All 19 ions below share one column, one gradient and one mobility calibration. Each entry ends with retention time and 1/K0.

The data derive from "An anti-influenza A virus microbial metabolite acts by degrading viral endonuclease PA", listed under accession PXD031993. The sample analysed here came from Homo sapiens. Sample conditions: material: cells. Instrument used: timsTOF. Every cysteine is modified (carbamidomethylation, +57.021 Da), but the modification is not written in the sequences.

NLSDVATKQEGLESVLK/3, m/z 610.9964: 47.1 min, 1/K0 0.826
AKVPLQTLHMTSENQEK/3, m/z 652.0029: 23.9 min, 1/K0 0.890
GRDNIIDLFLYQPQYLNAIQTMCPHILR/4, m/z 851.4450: 86.8 min, 1/K0 1.007
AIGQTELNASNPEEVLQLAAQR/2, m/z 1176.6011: 69.8 min, 1/K0 1.309
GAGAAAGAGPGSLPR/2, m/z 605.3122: 18.7 min, 1/K0 0.916
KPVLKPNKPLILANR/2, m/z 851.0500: 20.5 min, 1/K0 1.138
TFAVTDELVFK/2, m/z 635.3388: 64.0 min, 1/K0 0.951
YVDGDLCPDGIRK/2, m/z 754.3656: 24.2 min, 1/K0 1.024
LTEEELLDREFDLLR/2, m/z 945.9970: 75.5 min, 1/K0 1.196
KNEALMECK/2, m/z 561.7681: 8.3 min, 1/K0 0.891
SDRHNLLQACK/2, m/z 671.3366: 8.8 min, 1/K0 0.955
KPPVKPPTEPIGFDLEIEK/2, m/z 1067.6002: 50.2 min, 1/K0 1.268
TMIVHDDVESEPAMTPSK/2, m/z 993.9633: 29.8 min, 1/K0 1.202
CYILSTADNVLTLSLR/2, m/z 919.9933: 81.4 min, 1/K0 1.149
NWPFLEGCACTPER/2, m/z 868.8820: 60.6 min, 1/K0 1.069
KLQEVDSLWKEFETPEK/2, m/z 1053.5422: 57.6 min, 1/K0 1.215
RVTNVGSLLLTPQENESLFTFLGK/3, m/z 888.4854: 83.2 min, 1/K0 1.037
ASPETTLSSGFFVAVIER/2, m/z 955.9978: 81.0 min, 1/K0 1.179
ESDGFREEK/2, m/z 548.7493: 7.1 min, 1/K0 0.869